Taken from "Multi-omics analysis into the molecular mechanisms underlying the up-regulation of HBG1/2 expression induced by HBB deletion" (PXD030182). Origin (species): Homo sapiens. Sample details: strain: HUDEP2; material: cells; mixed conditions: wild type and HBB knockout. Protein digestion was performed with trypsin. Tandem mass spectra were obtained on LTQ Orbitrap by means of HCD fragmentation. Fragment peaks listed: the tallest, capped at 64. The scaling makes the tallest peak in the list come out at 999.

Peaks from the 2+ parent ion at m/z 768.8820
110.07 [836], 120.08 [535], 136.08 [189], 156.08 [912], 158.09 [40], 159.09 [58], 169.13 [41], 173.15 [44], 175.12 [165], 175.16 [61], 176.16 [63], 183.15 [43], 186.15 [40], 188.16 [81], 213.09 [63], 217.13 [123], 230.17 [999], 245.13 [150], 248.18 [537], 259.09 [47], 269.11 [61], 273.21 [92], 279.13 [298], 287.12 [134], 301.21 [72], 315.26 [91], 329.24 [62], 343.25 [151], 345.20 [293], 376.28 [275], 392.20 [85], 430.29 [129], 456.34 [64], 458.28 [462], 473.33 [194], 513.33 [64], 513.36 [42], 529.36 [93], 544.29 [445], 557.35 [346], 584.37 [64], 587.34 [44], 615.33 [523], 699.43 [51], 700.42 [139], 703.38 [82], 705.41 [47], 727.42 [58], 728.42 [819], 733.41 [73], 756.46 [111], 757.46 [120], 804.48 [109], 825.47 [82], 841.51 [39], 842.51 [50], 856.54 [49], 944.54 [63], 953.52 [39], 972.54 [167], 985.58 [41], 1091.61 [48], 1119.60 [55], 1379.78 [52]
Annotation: 156.08 y1 +H | 287.12 y2 +M | 301.21 b1 +[TMT6plex]-A | 544.29 b3 +QD | 615.33 b4 +A | 728.42 b5 +L | 825.47 b6 +P | 972.54 b7 +F | 1119.60 b8 +F | 269.11 y2-H2O | 273.21 a1 | 587.34 a4 | 700.42 a5 | 944.54 a7 | 1091.61 a8 | 217.13 int PF-CO | 245.13 int PF | 392.20 int PFF | 110.07 imm H | 120.08 imm F | 230.17 intact tag
Peptide call: [TMT6plex]-AQDALPFFMMH [almost certain]
PTMs: a TMT 6/10/11-plex tag on the N-terminus | Formula: C68[13C]4H106N15[15N]O17S2 | Precursor error: +1.7 ppm | Bonds covered: 9 of 10 | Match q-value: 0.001 | Protein: Cytoskeleton-associated protein 5 (CKAP5, Q14008)